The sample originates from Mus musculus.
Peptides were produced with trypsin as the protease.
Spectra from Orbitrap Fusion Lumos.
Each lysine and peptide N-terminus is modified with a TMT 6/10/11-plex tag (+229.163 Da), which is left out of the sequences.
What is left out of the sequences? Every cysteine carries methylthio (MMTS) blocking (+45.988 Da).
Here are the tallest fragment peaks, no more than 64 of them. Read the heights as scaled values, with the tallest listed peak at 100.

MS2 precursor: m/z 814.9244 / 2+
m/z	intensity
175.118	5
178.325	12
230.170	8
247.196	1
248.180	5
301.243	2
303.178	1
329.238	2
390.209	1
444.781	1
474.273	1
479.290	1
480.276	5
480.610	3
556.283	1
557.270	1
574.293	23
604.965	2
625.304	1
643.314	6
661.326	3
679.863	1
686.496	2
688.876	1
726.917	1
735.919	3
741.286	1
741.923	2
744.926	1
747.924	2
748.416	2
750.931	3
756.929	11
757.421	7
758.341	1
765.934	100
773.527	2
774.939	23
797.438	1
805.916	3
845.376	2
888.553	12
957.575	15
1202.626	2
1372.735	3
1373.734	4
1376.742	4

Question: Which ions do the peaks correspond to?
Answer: [(175.118, "y(1)"), (303.178, "y(2)"), (390.209, "y(3)"), (574.293, "y(5)"), (741.286, "y(6)"), (329.238, "b(1)"), (686.496, "b(2)"), (773.527, "b(3)"), (888.553, "b(4)"), (556.283, "y(5)-H2O"), (557.270, "y(5)-NH3"), (643.314, "y(6)-H3PO4"), (758.341, "y(7)-H3PO4"), (845.376, "y(8)-H3PO4"), (1202.626, "y(9)-H3PO4"), (957.575, "b(5)-H3PO4"), (479.290, "b(5)-H3PO4 2+"), (301.243, "a(1)"), (765.934, "precursor-H3PO4 2+"), (805.916, "precursor-H2O 2+"), (230.170, "intact tag")]

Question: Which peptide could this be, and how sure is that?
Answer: VKSDS(ph)PSSQR (confident)

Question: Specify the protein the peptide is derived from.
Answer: T-complex protein 11-like protein 1 (Tcp11l1, Q8BTG3), residues 40 to 49.

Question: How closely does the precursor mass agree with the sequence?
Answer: Computed m/z 814.9241, giving +0.4 ppm error.

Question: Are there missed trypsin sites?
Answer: 1 missed, following K2.

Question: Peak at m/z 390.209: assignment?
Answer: m/z 390.209, ion y(3), the last 3 residues (SQR), charge 1+.